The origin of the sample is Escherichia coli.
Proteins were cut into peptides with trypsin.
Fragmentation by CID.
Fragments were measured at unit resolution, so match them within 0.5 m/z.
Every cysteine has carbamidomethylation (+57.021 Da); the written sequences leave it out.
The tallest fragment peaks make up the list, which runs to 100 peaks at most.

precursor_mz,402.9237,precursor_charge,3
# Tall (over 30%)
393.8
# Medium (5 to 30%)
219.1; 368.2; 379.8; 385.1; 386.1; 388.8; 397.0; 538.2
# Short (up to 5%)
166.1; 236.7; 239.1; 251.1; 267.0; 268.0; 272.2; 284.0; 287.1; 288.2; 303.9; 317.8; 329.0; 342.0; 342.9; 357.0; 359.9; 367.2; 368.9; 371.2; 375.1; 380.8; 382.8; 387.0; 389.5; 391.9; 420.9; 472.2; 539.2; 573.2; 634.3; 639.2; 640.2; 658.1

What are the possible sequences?
1) KVPLPVTPSLR (near certain)

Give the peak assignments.
288.2 [y2], 368.2 [b7++], 375.1 [y3], 385.1 [y7++], 397.0 [precursor-H2O+++], 472.2 [y4]

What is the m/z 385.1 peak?
That peak, m/z 385.1, is y7++: the last 7 residues (PVTPSLR), charge 2+.

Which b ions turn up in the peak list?
b7.

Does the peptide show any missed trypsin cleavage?
1 left uncut: after K1.